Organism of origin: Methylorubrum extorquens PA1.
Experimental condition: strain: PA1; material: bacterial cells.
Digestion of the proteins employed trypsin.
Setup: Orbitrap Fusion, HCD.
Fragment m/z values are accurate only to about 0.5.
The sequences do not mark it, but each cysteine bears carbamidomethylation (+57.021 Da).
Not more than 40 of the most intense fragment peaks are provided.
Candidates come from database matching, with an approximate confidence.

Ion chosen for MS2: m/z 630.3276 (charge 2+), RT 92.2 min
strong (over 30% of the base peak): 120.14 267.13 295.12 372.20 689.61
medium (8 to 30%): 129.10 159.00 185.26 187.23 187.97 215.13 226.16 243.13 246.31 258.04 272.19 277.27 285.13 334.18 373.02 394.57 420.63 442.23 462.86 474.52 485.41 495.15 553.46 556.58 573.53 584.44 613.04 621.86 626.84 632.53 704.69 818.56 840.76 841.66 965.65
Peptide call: FFFEGFLPQK
Conf.: confident, 99%
Modifications: none
Elemental formula: C65H86N12O14
Matched intensity: 49%
Cleavages seen: 6 of 9
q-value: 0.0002
Matched peaks:
129.10	y1-H2O
267.13	a2
277.27	b2-H2O
295.12	b2
372.20	y3
373.02	y3 isotope
442.23	b3
485.41	y4
553.46	b4-H2O
632.53	y5
689.61	y6
818.56	y7
965.65	y8